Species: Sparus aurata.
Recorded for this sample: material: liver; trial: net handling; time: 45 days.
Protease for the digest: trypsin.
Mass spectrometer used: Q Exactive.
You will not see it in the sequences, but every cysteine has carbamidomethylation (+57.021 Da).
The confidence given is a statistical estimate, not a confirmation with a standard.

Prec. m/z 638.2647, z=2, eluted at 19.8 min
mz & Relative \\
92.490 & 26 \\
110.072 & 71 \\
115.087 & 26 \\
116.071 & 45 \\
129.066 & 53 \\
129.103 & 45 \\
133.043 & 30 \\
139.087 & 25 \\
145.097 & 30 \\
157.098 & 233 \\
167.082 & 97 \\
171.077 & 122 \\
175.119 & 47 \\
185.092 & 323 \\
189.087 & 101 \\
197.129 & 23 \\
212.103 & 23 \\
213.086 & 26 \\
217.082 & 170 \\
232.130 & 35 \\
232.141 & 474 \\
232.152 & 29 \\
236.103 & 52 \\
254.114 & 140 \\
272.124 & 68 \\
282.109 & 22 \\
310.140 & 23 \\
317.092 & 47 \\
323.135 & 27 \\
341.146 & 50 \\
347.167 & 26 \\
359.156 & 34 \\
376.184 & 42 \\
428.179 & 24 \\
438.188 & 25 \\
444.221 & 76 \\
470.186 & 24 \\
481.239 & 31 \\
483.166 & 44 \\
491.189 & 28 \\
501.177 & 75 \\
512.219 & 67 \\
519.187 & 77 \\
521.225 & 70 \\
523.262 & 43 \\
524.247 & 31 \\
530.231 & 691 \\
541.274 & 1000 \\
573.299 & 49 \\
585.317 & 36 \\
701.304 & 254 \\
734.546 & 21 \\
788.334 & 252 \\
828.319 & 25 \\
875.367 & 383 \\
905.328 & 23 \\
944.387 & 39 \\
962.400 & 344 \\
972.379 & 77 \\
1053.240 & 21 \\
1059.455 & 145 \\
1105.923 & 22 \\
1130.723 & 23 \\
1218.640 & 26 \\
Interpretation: TDPSSSCPPDGR (99%)
Molecular formula: C49H78N16O22S
Error: -3.8 ppm
Share of listed intensity explained: 79%
Cleavages seen: 10 of 11
From protein: Biotinidase (BTD, A0A671TH32)
Protein positions: 98-109
Taxon: Sparus aurata
Observed mass: 1274.515 Da
Stretches of unproven order: T1-D2
Annotation: y1 +R 175.119, y2 +G 232.141, y3 +D 347.167, y4 +P 444.221, y5 +P 541.274, y6 +C 701.304, y7 +S 788.334, y8 +S 875.367, y8++ 438.188, y9 +S 962.400, y10 +P 1059.455, y10++ 530.231, b2 +TD 217.082, y5-H2O 523.262, y5-NH3 524.247, y9-H2O 944.387, y10-H2O++ 521.225, b5-H2O 470.186, a2 189.087, internal PS-CO 157.098, internal PS-H2O 167.082, internal PS 185.092, internal DP 213.086, internal PSS-H2O 254.114, internal PSS 272.124, internal PPD 310.140, internal PSSS 359.156, internal PSSSC 519.187, Imm-C(cam) 133.043